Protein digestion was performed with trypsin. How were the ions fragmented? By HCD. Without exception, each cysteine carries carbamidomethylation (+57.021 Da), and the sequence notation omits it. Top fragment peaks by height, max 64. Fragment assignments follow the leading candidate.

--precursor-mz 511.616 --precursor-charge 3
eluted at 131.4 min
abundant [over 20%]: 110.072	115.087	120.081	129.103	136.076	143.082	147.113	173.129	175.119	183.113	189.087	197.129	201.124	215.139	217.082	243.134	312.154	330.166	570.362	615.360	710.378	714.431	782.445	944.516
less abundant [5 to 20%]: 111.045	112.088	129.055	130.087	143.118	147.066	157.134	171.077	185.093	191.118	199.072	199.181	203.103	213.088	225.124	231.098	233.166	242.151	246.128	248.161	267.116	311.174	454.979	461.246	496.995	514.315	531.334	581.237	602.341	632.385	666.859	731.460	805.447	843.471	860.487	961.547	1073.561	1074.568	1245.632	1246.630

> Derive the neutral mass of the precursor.
1531.826 Da, from (m/z − 1.00728) × 3.

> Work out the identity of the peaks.
175.119 y(1); 173.129 a(2); 201.124 b(2); 710.378 y(12) 2+; 217.082 internal-SE; 183.113 b(2)-H2O; 215.139 internal-EL-CO; 312.154 b(3)-H2O; 330.166 b(3); 243.134 internal-EL; 615.360 y(5)-NH3; 189.087 internal-TS; 944.516 y(8)-NH3; 714.431 y(6)-NH3; 666.859 y(11) 2+; 632.385 y(5); 213.088 internal-ET-H2O; 199.072 internal-SE-H2O; 602.341 y(10) 2+; 231.098 internal-ET; 514.315 y(4)-NH3; 112.088 imm. R-NH3; 731.460 y(6); 961.547 y(8); 843.471 y(7)-NH3; 225.124 internal-EL-H2O; 1074.568 y(9)-NH3 isotope; 1073.561 y(9)-NH3; 860.487 y(7); 531.334 y(4); 171.077 internal-TS-H2O; 203.103 internal-ET-CO

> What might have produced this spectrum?
ISELETEVTSLRR
Conf.: 99%
Runners-up: nothing close

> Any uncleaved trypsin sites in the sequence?
Cleavage was missed after R12, for a total of 1.

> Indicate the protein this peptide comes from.
Centlein (CNTLN, Q9NXG0), residues 764 to 776.

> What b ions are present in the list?
b2 and b3.